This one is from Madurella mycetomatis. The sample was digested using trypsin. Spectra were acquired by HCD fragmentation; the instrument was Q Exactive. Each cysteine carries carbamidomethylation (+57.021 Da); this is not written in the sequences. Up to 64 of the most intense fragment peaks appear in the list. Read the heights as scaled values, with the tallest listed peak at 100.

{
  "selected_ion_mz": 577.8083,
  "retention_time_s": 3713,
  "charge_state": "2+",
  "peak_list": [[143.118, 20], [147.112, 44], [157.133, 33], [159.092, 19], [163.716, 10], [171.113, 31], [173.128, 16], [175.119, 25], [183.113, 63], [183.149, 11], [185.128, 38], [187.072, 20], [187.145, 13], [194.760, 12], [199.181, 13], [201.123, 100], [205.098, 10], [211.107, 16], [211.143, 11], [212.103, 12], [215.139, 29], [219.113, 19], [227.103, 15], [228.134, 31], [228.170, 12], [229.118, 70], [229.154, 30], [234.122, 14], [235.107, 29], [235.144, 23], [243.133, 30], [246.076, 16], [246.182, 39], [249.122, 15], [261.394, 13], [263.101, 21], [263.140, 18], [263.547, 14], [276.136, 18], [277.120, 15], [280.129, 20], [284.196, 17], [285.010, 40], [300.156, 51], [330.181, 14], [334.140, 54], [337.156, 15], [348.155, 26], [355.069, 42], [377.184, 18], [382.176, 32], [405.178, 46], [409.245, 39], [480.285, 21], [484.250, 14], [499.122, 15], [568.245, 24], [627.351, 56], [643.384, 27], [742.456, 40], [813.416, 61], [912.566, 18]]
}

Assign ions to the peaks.
y1 147.112 | a2 201.123 | b2-H2O 211.107 | y2-H2O 228.170 | b2 229.118 | y2-NH3 229.154 | y2 246.182 | internal-LGE 300.156 | internal-GEF 334.140 | internal-EFA 348.155 | internal-FAY 382.176 | internal-GEFA 405.178 | y3 409.245 | y4 480.285 | y5 627.351 | y7 813.416

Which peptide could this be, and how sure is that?
LDLGEFAYVK 0.99

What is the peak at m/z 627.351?
That peak, m/z 627.351, is y5: the last 5 residues (FAYVK), charge 1+.